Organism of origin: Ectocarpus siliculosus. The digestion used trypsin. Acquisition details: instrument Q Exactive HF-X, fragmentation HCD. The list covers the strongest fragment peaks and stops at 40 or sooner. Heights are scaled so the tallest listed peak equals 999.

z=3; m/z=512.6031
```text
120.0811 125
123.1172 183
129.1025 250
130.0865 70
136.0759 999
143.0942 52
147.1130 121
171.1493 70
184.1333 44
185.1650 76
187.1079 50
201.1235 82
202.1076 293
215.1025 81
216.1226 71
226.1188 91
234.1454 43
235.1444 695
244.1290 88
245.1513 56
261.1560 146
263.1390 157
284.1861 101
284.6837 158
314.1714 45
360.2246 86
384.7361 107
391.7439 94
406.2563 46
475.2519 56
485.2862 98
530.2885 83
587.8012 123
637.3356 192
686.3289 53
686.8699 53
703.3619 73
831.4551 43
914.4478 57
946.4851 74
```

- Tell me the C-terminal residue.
  Lysine [K].

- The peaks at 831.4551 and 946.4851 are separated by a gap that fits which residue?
  The distance between the peaks is 115.0300, which fits the residue mass of aspartate (D), 115.0269.

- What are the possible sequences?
  YVVDIDKDIDVNK
Certainty: 99%
Other candidates: none

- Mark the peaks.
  {"147.11": "y1", "261.16": "y2", "360.22": "y3", "475.25": "y4", "703.36": "y6", "831.46": "y7", "946.49": "y8", "530.29": "y9(2+)", "587.80": "y10(2+)", "637.34": "y11(2+)", "686.87": "y12(2+)", "263.14": "b2", "129.10": "y1-H2O", "130.09": "y1-NH3", "244.13": "y2-NH3", "235.14": "a2", "187.11": "internal VD-CO", "215.10": "internal VD", "314.17": "internal VVD", "136.08": "imm. Y"}

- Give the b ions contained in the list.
  b2.

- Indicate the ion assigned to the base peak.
  Ion imm. Y is the peak at m/z 136.0759: the immonium ion of tyrosine.

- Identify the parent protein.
  AAA+ ATPase domain-containing protein (Esi_0031_0072, D8LKV9), residues 87 to 99.